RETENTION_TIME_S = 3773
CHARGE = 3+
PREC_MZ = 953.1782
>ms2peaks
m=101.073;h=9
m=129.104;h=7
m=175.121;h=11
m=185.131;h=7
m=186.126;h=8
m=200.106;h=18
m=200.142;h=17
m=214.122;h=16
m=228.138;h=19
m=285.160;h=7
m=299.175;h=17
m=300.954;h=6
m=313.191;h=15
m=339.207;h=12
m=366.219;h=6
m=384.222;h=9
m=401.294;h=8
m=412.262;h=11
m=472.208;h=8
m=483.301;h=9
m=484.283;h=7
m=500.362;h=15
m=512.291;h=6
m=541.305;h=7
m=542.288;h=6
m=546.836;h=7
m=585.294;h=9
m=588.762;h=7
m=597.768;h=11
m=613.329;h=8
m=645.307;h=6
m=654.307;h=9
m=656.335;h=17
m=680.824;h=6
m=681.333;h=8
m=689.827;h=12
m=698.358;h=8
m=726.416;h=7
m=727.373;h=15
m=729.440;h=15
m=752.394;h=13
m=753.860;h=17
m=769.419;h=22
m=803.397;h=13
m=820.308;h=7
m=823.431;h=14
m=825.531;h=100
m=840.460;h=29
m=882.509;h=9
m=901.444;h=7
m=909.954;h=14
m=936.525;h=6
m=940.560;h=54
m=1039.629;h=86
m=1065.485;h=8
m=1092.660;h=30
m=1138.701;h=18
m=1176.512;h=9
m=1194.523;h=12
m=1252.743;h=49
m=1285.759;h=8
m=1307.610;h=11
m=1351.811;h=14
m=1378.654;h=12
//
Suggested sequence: EFDM(ox)GNQKVEIAQVNVVDPLDVLIR
Assignment confidence: 99%
Molecular formula: C125H205N33O41S; Precursor mass error: +15.3 ppm; Bond coverage: 13 of 24; Measured neutral mass: 2856.513 Da; Order taken from the database: E1-V9, P19-D21
Annotated peaks:
Imm-Q: 101.073
y1: 175.121
internal IA: 185.131
internal VN-CO: 186.126
internal AQ: 200.106
internal QV-CO: 200.142
internal VN: 214.122
internal QV: 228.138
internal AQV: 299.175
internal IAQ: 313.191
y3: 401.294
internal IAQV: 412.262
y4: 500.362
b10-H2O(2+): 588.762
b10(2+): 597.768
b11-H2O(2+): 645.307
b11(2+): 654.307
b12-H2O(2+): 680.824
b12(2+): 689.827
b13(2+): 753.860
b14(2+): 803.397
b7-H2O: 820.308
y7: 825.531
b16-NH3(2+): 901.444
b16(2+): 909.954
y8: 940.560
y9: 1039.629
b9: 1065.485
y10: 1138.701
b10-H2O: 1176.512
b10: 1194.523
y11: 1252.743
b11: 1307.610
y12: 1351.811
b12: 1378.654

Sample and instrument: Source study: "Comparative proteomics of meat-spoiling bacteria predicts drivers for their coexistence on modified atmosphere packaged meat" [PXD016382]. Proteins were digested with trypsin. Fragment spectra were generated by HCD and measured on Q Exactive HF-X.